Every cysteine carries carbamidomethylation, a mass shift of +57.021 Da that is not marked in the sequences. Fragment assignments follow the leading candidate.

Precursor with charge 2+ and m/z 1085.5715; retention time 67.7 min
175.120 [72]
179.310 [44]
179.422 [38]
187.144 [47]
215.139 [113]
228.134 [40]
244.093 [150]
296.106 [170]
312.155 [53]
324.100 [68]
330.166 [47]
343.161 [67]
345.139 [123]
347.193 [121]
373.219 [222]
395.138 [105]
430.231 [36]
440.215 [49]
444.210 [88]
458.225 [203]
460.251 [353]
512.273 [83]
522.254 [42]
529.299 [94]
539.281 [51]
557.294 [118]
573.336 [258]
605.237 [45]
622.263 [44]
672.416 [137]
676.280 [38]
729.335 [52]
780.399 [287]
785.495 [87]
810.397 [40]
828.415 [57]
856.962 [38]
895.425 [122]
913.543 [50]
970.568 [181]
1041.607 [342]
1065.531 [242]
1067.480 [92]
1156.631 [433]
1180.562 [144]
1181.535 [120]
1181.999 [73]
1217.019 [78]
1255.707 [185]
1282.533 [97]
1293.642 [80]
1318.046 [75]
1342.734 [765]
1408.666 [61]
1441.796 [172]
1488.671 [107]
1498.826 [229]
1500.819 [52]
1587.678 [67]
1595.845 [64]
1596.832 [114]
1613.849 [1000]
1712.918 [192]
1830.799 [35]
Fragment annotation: y1 (175.120), a2 (187.144), b2 (215.139), QV internal (228.134), DQ internal (244.093), b3-H2O (312.155), b3 (330.166), DQV internal (343.161), TDQ internal (345.139), y3 (373.219), a4 (430.231), b4-H2O (440.215), TDQV internal (444.210), b4 (458.225), y4 (460.251), a5 (529.299), b5-H2O (539.281), b5 (557.294), y5 (573.336), b7 (729.335), y7 (785.495), b8-H2O (810.397), b8 (828.415), y17²⁺ (856.962), y8 (913.543), y9 (970.568), y10 (1041.607), y11 (1156.631), y12 (1255.707), y13 (1342.734), y14 (1441.796), y15 (1498.826), y16-H2O (1595.845), y16-NH3 (1596.832), y16 (1613.849), y17 (1712.918)
Leading candidate: LTDQVDGVSVDAGQLVLSPTR
How sure: high, 99%
Molecular formula: C92H156N26O34 | Calculated monoisotopic mass: 2169.1277 Da | Mass error: +0.3 ppm | Bonds covered: 17 of 20 | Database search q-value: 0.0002 | Protein's organism: Segatella baroniae | Observed mass: 2169.128 Da | Order not shown by the fragments: L1-T2, L15-V16, P19-T20

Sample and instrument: The sample material stems from Segatella baroniae B14. Conditions of this sample: strain: B14; material: cells; medium: M2-B. Enzyme used for proteolysis: trypsin. Mass spectrometer: Q Exactive HF. Fragmentation method: HCD.